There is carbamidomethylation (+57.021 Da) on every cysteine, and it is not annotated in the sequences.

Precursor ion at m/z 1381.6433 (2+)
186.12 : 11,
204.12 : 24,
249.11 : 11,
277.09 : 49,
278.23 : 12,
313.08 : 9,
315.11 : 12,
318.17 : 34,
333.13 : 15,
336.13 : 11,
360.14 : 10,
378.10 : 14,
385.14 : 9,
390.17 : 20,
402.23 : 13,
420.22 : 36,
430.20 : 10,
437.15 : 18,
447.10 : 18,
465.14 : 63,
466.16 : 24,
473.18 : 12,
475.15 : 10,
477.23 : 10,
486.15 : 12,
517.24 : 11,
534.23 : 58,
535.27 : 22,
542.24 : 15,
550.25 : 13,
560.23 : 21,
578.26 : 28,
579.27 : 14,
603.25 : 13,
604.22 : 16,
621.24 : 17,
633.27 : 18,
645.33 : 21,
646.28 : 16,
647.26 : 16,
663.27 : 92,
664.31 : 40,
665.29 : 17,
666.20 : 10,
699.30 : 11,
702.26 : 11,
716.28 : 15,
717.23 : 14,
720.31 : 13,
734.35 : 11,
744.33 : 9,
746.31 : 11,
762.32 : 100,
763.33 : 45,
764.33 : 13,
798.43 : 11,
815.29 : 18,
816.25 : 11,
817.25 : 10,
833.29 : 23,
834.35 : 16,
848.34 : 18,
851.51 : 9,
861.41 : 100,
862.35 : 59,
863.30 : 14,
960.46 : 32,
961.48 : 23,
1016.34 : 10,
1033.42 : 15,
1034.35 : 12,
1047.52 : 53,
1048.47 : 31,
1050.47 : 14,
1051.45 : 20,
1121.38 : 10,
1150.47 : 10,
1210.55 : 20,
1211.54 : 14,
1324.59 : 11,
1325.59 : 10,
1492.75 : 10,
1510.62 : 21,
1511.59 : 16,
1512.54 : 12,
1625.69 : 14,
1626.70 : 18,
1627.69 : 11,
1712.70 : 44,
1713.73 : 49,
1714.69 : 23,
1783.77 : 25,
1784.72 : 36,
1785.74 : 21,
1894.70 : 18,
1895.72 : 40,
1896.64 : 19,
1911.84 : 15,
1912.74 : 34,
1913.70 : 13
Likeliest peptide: STFEISSVQASDEGNYSVVVENSEGK, 90%
Modified residues: none
Chemical formula: C116H180N30O48
Theoretical neutral mass: 2761.2566 Da
Mass error: +5.6 ppm
Share of listed intensity explained: 65%
Bond coverage: 20 of 25
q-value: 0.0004
Protein's organism: Homo sapiens
Precursor neutral mass: 2761.272 Da
What each peak is:
- y(2)-H2O, 186.12
- y(2), 204.12
- y(3)-H2O, 315.11
- b(3)-H2O, 318.17
- y(3), 333.13
- b(3), 336.13
- y(4)-H2O, 402.23
- y(4), 420.22
- a(4), 437.15
- b(4)-H2O, 447.10
- b(4), 465.14
- b(4) M+1, 466.16
- y(5)-NH3, 517.24
- y(5), 534.23
- y(5) M+1, 535.27
- a(5), 550.25
- b(5)-H2O, 560.23
- b(5), 578.26
- b(6)-H2O, 647.26
- y(6), 663.27
- y(6) M+1, 664.31
- b(6), 665.29
- b(6) M+1, 666.20
- b(7)-H2O, 734.35
- y(7)-H2O, 744.33
- y(7), 762.32
- y(7) M+1, 763.33
- b(8)-H2O, 833.29
- b(8), 851.51
- y(8), 861.41
- y(8) M+1, 862.35
- y(9), 960.46
- b(10)-NH3, 1033.42
- b(10)-NH3 M+1, 1034.35
- y(10), 1047.52
- y(10) M+1, 1048.47
- b(10), 1050.47
- y(11), 1210.55
- y(11) M+1, 1211.54
- y(12), 1324.59
- y(12) M+1, 1325.59
- y(14), 1510.62
- y(14) M+1, 1511.59
- y(15), 1625.69
- y(15) M+1, 1626.70
- y(16), 1712.70
- y(16) M+1, 1713.73
- y(17), 1783.77
- b(17)-H2O, 1784.72
- y(18), 1911.84

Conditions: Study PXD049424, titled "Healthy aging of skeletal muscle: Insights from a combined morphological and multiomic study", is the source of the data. The sample was obtained from Homo sapiens. Conditions of this sample: material: skeletal muscle biopsy; clinical group: healthy (no neuromuscular disorder); extract: whole tissue protein lysate, tryptic digest. Enzyme used for proteolysis: trypsin. Measured on Orbitrap Fusion Lumos (HCD). MS2 resolution: low (0.5 m/z tolerance).